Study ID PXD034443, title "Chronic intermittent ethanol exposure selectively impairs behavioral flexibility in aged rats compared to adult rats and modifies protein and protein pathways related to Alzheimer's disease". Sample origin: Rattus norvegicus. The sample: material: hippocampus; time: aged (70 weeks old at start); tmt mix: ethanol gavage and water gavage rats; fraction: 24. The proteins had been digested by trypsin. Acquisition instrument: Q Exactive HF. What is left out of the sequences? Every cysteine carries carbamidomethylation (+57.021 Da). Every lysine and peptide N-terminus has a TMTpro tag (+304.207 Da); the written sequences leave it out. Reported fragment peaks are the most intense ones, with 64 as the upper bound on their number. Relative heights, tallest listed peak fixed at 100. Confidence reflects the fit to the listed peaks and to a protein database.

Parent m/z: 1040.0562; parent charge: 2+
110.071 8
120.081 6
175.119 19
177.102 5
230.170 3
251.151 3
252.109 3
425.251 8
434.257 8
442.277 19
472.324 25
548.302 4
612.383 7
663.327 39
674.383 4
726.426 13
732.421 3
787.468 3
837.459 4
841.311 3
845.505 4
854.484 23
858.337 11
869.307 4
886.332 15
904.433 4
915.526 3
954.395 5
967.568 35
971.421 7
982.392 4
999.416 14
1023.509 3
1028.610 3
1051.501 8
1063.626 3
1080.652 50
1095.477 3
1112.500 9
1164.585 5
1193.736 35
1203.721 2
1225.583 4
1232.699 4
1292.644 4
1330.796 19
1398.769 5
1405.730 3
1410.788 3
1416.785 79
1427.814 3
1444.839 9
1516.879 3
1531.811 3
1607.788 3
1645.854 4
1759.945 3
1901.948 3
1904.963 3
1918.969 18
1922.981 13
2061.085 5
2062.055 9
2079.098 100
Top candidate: ENDPSGFLQISDALIR (99%)
PTMs: only the fixed ones
Formula: C85[13C]7H148N22[15N]2O30
Calculated monoisotopic mass: 2078.0969 Da
Intensity explained: 46%
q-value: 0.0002
Observed mass: 2078.098 Da
Order not fixed by the main ion series: P4-S5, S11-D12, A13-I15
Peaks accounted for:
110.071 8 none
120.081 6 Imm-F
175.119 19 y1
177.102 5 none
230.170 3 none
251.151 3 none
252.109 3 none
425.251 8 none
434.257 8 b1
442.277 19 none
472.324 25 y4
548.302 4 b2
612.383 7 none
663.327 39 b3
674.383 4 y6
726.426 13 none
732.421 3 none
787.468 3 y7
837.459 4 none
841.311 3 none
845.505 4 none
854.484 23 none
858.337 11 none
869.307 4 none
886.332 15 none
904.433 4 b6
915.526 3 y8
954.395 5 none
967.568 35 none
971.421 7 none
982.392 4 none
999.416 14 none
1023.509 3 a7
1028.610 3 y9
1051.501 8 b7
1063.626 3 none
1080.652 50 none
1095.477 3 none
1112.500 9 none
1164.585 5 b8
1193.736 35 none
1203.721 2 none
1225.583 4 none
1232.699 4 y11
1292.644 4 b9
1330.796 19 none
1398.769 5 y13-H2O
1405.730 3 b10
1410.788 3 none
1416.785 79 y13
1427.814 3 none
1444.839 9 none
1516.879 3 none
1531.811 3 y14
1607.788 3 b12
1645.854 4 y15
1759.945 3 none
1901.948 3 none
1904.963 3 none
1918.969 18 none
1922.981 13 none
2061.085 5 none
2062.055 9 none
2079.098 100 p